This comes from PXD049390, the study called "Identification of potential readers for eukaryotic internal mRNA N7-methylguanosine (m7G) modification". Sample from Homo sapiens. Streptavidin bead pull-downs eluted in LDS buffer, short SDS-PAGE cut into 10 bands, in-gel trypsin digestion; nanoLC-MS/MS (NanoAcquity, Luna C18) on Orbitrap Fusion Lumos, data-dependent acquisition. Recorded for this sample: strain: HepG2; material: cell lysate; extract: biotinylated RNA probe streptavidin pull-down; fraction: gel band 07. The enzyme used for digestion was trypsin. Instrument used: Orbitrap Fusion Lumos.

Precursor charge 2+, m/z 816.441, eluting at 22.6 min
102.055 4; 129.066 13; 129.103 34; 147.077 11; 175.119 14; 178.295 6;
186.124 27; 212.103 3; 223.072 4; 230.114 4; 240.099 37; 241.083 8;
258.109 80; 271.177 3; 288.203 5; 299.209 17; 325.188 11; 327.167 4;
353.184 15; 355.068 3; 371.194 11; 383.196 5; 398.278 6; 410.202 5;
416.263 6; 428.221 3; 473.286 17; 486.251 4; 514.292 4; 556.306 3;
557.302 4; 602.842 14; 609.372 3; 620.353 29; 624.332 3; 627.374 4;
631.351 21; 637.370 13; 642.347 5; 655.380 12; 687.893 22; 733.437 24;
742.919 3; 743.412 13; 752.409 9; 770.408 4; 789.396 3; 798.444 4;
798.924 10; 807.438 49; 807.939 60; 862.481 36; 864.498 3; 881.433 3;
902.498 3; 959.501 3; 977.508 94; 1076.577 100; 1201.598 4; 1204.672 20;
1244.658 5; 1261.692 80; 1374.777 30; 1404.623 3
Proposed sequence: EQIGKVDEIFGQLR
Est. probability: 99%
Modified residues: none
Molecular formula: C72H118N20O23
Calculated monoisotopic mass: 1630.8679 Da
Matched intensity: 85%
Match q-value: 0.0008
Protein match: H/ACA ribonucleoprotein complex subunit 1 (GAR1, Q9NY12)
Protein positions: 108-121
Measured neutral mass: 1630.867 Da
Order not fixed by the main ion series: E1-Q2
Ion assignments:
1076.577 → y9
977.508 → y8
1261.692 → y11
258.109 → b2
807.939 → precursor-H2O²⁺ 13C
807.438 → precursor-H2O²⁺
240.099 → b2-H2O
862.481 → y7
1374.777 → y12
620.353 → y5
186.124 → int(GK)
733.437 → y6
687.893 → y12²⁺
631.351 → y11²⁺
1204.672 → y10
299.209 → int(IGK)
473.286 → y4
353.184 → b3-H2O
602.842 → y10²⁺
175.119 → y1
637.370 → b6-H2O
743.412 → y13-NH3²⁺
655.380 → b6
371.194 → b3
241.083 → b2-NH3
398.278 → int(IGKV)
416.263 → y3
1244.658 → y11-NH3
410.202 → b4-H2O
288.203 → y2
230.114 → a2
770.408 → b7
102.055 → a1
742.919 → y13-H2O²⁺
959.501 → y8-H2O
881.433 → b8-H2O
271.177 → y2-NH3
556.306 → b5